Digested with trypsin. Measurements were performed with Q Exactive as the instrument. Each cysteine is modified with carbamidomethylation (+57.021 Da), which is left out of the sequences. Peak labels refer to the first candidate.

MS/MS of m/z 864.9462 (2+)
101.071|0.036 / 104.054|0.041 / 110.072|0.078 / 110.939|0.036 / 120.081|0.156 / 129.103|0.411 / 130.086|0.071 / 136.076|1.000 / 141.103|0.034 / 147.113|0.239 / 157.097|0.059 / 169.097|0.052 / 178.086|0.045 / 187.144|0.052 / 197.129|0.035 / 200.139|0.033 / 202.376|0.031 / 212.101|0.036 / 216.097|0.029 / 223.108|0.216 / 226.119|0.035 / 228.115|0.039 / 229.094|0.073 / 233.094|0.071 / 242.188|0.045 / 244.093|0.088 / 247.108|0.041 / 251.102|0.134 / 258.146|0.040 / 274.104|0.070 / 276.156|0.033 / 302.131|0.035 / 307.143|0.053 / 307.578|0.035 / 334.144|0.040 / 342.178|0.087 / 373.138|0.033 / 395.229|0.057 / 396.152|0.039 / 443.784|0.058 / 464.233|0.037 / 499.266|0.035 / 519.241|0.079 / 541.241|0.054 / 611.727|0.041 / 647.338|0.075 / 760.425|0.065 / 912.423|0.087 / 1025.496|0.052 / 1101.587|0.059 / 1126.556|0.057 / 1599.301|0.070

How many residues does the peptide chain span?
14 residues in total.

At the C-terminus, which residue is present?
K, lysine.

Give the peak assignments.
y(1)-H2O+ = 129.103; y(1)-NH3+ = 130.086; imm(Y) = 136.076; y(1)+ = 147.113; NE-CO internal = 216.097; a(2)+ = 223.108; NN internal = 229.094; b(2)-H2O+ = 233.094; LK internal = 242.188; NE internal = 244.093; b(2)+ = 251.102; y(2)-H2O+ = 258.146; y(2)+ = 276.156; LNN internal = 342.178; NEE internal = 373.138; b(3)-H2O+ = 396.152; y(4)+ = 519.241; y(5)+ = 647.338; y(6)+ = 760.425; y(9)+ = 1101.587

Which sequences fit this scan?
* YSYTLNNILKNEEK, secure

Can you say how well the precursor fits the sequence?
m/z calculated: 864.9438. Resulting error: +2.8 ppm.

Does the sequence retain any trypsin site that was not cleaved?
The missed-cleavage count is 1, with no cut after K10.

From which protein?
Lipoprotein (HMPREF9195_00144, A0AA87TG13, Treponema medium), residues 113 to 126.

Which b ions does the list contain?
b2.